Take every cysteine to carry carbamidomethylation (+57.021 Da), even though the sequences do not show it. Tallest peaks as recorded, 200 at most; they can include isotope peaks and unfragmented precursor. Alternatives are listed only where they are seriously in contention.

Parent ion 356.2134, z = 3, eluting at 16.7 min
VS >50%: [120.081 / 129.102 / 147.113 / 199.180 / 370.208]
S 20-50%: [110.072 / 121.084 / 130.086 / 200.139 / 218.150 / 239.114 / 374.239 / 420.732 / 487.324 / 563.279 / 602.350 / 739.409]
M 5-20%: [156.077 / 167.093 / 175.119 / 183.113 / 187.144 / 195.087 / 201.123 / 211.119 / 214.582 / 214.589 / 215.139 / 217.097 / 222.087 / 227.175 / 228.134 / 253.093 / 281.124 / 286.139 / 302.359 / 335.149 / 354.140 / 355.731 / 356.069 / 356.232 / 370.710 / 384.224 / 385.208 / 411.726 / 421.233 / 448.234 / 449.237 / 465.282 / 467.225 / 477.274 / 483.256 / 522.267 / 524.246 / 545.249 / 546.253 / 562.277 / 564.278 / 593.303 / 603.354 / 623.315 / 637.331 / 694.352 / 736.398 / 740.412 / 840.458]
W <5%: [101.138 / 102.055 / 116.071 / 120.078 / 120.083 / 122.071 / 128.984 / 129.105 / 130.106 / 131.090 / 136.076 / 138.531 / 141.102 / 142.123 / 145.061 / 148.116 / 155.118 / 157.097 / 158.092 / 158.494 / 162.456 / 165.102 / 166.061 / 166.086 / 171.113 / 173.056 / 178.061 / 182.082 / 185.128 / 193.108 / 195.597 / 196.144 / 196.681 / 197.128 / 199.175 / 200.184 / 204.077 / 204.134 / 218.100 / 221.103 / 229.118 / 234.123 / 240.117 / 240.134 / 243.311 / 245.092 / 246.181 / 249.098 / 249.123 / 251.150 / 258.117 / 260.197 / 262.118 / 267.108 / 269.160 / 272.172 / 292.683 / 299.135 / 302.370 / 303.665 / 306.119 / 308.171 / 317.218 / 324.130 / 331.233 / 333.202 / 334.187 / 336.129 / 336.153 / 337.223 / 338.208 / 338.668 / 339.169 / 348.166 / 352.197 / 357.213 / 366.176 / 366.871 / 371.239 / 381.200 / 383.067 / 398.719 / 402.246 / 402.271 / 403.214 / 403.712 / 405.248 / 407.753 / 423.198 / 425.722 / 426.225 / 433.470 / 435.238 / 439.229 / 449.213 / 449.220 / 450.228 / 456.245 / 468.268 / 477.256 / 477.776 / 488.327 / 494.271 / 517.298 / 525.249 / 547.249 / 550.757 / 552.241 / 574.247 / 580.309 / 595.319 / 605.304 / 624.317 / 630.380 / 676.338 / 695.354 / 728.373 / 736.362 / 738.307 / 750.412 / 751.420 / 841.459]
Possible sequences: {"LITHDLGVAK": "99%"}
Formula: C48H83N13O14 | Matched intensity: 57% | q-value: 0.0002
Annotation: 110.072 [immonium H]; 129.102 [y1-H2O]; 130.086 [y1-NH3]; 130.106 [y1-H2O isotope]; 131.090 [y1-NH3 isotope]; 147.113 [y1]; 148.116 [y1 isotope]; 157.097 [int(GV)]; 171.113 [int(LG)]; 187.144 [int(IT-CO)]; 197.128 [int(IT-H2O)]; 199.180 [a2]; 200.139 [y2-H2O]; 200.184 [a2 isotope]; 201.123 [y2-NH3]; 211.119 [int(TH-CO)]; 215.139 [int(IT)]; 218.150 [y2]; 221.103 [int(TH-H2O)]; 227.175 [b2]; 228.134 [int(GVA)]; 229.118 [int(DL)]; 239.114 [int(TH)]; 240.117 [int(TH) isotope]; 253.093 [int(HD)]; 286.139 [int(DLG)]; 317.218 [y3]; 334.187 [int(ITH-H2O)]; 336.129 [int(THD-H2O)]; 352.197 [int(ITH)]; 354.140 [int(THD)]; 356.232 [y4-H2O]; 366.176 [int(HDL)]; 370.208 [y7^2+]; 370.710 [y7^2+ isotope]; 374.239 [y4]; 385.208 [int(DLGV)]; 411.726 [y8-H2O^2+]; 420.732 [y8^2+]; 421.233 [y8^2+ isotope]; 423.198 [int(HDLG)]; 465.282 [b4]; 467.225 [int(ITHD)]; 468.268 [y9-H2O^2+]; 477.274 [y9^2+]; 477.776 [y9^2+ isotope]; 487.324 [y5]; 488.327 [y5 isotope]; 580.309 [b5]; 602.350 [y6]; 603.354 [y6 isotope]; 739.409 [y7]; 740.412 [y7 isotope]; 750.412 [b7]; 751.420 [b7 isotope]; 840.458 [y8]; 841.459 [y8 isotope]

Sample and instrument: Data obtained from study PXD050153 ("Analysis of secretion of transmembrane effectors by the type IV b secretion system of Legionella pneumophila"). Source species: Legionella pneumophila. The enzyme used for digestion was trypsin. Which instrument and fragmentation? Q Exactive and HCD.